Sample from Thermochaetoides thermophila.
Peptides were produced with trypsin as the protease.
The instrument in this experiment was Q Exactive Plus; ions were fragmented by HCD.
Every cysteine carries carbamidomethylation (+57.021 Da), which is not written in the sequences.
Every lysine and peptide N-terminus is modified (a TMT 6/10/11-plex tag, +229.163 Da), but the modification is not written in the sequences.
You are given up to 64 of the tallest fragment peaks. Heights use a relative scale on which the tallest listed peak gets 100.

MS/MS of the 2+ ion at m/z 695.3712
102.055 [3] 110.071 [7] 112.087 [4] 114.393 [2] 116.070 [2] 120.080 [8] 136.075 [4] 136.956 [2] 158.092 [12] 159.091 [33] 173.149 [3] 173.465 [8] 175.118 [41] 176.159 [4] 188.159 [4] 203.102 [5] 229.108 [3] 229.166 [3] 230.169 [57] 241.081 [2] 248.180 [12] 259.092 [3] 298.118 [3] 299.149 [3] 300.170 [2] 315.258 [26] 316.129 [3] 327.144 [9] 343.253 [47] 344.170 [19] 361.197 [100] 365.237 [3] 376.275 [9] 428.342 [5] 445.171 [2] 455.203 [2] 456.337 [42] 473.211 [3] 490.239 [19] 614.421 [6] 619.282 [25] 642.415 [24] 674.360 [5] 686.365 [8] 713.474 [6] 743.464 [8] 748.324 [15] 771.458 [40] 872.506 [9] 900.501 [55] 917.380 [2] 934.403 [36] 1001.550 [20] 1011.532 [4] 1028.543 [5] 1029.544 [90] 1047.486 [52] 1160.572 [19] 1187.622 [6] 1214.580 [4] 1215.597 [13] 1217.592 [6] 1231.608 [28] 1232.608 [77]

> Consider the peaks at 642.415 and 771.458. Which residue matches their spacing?
Observed difference: 129.043. Matching residue: glutamate (E). Residue mass: 129.043.

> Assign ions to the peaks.
y1 at 175.12, y2 at 361.20, y3 at 490.24, y4 at 619.28, y5 at 748.32, y6 at 934.40, y7 at 1047.49, b1 at 343.25, b2 at 456.34, b3 at 642.42, b4 at 771.46, b5 at 900.50, b6 at 1029.54, y1-NH3 at 158.09, y2-NH3 at 344.17, y3-NH3 at 473.21, y6-NH3 at 917.38, b6-H2O at 1011.53, a1 at 315.26, a2 at 428.34, a3 at 614.42, a4 at 743.46, a5 at 872.51, a6 at 1001.55, prec-H2O 2+ at 686.37, int. EE-H2O at 241.08, int. EE at 259.09, int. WE-H2O at 298.12, int. LW at 300.17, int. WE at 316.13, int. WEE at 445.17, imm. E at 102.06, imm. R-NH3 at 112.09, imm. W at 159.09, whole tag at 230.17

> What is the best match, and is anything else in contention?
LLWEEEWR
Est. probability: 0.99

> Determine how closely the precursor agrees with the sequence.
Theory gives m/z 695.3718; the error is then -0.9 ppm.